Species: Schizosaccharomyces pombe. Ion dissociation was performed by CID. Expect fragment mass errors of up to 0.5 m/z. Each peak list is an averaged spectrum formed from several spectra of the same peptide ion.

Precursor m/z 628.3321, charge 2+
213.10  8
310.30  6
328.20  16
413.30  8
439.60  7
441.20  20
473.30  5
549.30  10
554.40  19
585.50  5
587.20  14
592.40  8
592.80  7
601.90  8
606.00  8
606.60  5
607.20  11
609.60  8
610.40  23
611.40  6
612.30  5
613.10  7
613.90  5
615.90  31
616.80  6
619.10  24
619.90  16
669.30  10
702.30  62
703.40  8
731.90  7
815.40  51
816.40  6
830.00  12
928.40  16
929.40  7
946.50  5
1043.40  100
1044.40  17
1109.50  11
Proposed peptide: VIDLIDNYYK
Probability correct: 99%
Modified residues: none
Formula: C59H90N12O18
Bonds covered: 8 of 9
Protein match: rDNA transcriptional regulator pol5 (pol5, O60094)
Protein's organism: Schizosaccharomyces pombe
Peak assignments: 213.10: b2, 328.20: b3, 413.30: a4, 441.20: b4, 473.30: y3, 554.40: b5, 587.20: y4, 619.10: prec-H2O++, 669.30: b6, 702.30: y5, 703.40: y5 isotope, 815.40: y6, 816.40: y6 isotope, 928.40: y7, 946.50: b8, 1043.40: y8, 1044.40: y8 isotope, 1109.50: b9